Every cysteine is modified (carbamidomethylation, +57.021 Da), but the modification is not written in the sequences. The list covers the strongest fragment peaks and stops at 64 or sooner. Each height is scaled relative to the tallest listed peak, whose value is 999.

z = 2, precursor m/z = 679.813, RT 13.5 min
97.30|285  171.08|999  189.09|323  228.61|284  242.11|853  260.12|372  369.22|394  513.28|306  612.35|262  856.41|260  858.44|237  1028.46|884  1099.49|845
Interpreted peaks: 171.08 b2-H2O; 1028.46 y10; 242.11 b3-H2O; 1099.49 y11; 369.22 y3; 260.12 b3; 189.09 b2; 513.28 y5; 612.35 y6; 856.41 y8
Rank 1: TSAAGDEDVGSPPR (high)
Modifications: none
Formula: C54H87N17O24
Monoisotopic mass: 1357.6110 Da
Intensity explained: 87%
Backbone bonds with an ion: 7 of 13
Measured neutral mass: 1357.611 Da
Order not fixed by the main ion series: T1-S2, G5-D6, E7-D8, G10-S11, P12-R14

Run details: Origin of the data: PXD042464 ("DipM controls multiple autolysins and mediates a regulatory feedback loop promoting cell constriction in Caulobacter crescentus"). Taxon: Caulobacter vibrioides. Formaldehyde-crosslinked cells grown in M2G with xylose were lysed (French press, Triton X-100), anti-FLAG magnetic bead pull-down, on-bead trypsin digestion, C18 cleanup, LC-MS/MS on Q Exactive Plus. The digest was prepared with trypsin. For these measurements the instrument was Q Exactive Plus and fragmentation was done by HCD.